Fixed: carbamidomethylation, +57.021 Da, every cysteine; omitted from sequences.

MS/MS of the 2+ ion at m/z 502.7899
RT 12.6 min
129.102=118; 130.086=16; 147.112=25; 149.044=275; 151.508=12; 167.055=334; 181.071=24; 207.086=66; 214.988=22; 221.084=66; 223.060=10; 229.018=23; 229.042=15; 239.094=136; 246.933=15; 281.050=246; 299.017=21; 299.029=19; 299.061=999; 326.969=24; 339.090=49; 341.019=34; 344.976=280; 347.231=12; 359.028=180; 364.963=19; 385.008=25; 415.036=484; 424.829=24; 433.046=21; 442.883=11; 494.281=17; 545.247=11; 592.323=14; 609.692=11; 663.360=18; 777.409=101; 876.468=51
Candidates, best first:
#1 KVNASASSLK (90%)
Formula: C42H77N13O15; Calculated monoisotopic mass: 1003.5662 Da; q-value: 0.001; Protein match: Fascin (FSCN1, Q16658); Order taken from the database: S5-S7, S8-L9
Ion assignments: y1 (147.11), y3 (347.23), y6 (592.32), y7 (663.36), y8 (777.41), y9 (876.47), y1-H2O (129.10), y1-NH3 (130.09), parent-NH3^2+ (494.28)

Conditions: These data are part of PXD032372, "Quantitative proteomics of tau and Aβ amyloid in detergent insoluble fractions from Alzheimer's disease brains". Sampled organism(s): Homo sapiens. The sample: material: frontal cortex; clinical group: Alzheimer's disease. Protein cleavage by Lys-N. The peptide ions were fragmented by HCD; the mass spectrometer was Orbitrap Eclipse.